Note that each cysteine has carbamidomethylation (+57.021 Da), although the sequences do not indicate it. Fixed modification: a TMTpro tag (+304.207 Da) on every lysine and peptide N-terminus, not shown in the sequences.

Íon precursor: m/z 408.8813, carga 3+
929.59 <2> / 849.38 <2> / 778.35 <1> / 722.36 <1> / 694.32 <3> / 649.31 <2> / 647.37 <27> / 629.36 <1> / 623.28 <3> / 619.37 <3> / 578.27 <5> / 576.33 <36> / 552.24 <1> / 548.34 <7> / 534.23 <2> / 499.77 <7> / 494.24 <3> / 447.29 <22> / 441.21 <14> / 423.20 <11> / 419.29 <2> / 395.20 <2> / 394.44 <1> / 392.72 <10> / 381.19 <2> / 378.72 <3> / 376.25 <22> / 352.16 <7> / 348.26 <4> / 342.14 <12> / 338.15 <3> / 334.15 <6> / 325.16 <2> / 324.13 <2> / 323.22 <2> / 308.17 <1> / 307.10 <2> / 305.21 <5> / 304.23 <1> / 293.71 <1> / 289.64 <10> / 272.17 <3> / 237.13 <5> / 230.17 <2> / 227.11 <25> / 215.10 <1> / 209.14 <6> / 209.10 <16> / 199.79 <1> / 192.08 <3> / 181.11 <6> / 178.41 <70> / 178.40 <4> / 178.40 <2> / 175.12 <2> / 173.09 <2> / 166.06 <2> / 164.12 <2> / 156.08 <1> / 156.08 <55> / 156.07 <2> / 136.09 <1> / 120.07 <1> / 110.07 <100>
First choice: AAEAHVDAH (secure, 99%)
Modified residues: only the fixed ones | Monoisotopic mass: 1223.6219 Da | Precursor error: +0.1 ppm | Explained intensity: 76% | Protein match: Adenosine kinase (ADK, P55263) | Protein positions: 120-128 | Cleavage: one end was not made by the enzyme | Stretches of unproven order: none
Ion assignments: 110.07 is Imm-H; 156.08 is y1; 576.33 is b3; 647.37 is b4; 227.11 is y2; 376.25 is b1; 447.29 is b2; 209.10 is y2-H2O; 441.21 is y4; 342.14 is y3; 423.20 is y4-H2O; 392.72 is b5++; 289.64 is y5++; 499.77 is b7++; 548.34 is a3; 352.16 is internal HVD; 209.14 is internal HV-CO; 305.21 is whole tag; 237.13 is internal HV; 578.27 is y5; 348.26 is a1; 619.37 is a4; 338.15 is internal EAH; 324.13 is y3-H2O; 325.16 is y6++; 649.31 is y6; 419.29 is a2; 849.38 is y8; 308.17 is internal AHV; 215.10 is internal VD; 778.35 is y7; 629.36 is b4-H2O

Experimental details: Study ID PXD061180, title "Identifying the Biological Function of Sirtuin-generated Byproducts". The specimen is from Homo sapiens. Conditions of this sample: strain: HCT116; material: cell lysate; extract: soluble fraction after 48-58 °C heat gradient; multiplexed treatments: water control, O-acetyl-ADP-ribose, ADP-ribose, nicotinamide, NAD, AMP (1 mM each). enzyme=trypsin. Note that the data were acquired on Orbitrap Fusion Lumos with HCD fragmentation.